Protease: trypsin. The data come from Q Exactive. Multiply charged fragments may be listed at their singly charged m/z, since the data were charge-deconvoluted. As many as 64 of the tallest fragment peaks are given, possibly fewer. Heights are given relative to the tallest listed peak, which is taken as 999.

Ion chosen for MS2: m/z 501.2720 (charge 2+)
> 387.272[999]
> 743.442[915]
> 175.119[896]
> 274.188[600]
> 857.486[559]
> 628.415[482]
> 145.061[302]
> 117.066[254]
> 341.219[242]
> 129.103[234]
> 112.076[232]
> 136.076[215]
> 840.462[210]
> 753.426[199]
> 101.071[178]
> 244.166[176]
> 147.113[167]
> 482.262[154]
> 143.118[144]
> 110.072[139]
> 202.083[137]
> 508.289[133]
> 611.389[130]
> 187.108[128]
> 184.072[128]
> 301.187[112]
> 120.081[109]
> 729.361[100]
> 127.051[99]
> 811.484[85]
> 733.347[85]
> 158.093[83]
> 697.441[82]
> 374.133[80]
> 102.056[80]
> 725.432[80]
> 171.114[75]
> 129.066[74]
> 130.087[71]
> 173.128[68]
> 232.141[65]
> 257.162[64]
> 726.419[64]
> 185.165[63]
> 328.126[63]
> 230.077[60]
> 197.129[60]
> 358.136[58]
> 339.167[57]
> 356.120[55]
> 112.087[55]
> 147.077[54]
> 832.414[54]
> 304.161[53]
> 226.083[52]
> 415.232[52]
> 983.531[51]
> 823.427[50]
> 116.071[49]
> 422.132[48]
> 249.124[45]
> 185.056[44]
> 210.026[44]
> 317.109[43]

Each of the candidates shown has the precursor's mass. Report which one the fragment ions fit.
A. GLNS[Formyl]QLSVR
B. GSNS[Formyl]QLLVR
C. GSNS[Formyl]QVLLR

(B)
The b and y ions that match come to 3 for A, 8 for B and 6 for C.

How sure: probable
Fragment ions: imm. Q = 101.071, imm. R-NH3 = 112.087, a2 = 117.066, b2-H2O = 127.051, b2 = 145.061, y1-NH3 = 158.093, y1 = 175.119, SN-H2O internal = 184.072, SN internal = 202.083, NS[Formyl] internal = 230.077, y2-NH3 = 257.162, y2 = 274.188, SNS[Formyl] internal = 317.109, b4-H2O = 356.120, NS[Formyl]Q internal = 358.136, b4 = 374.133, y3 = 387.272, y5-NH3 = 611.389, y5 = 628.415, y6-H2O = 725.432, y6-NH3 = 726.419, y6 = 743.442, y7-NH3 = 840.462, y7 = 857.486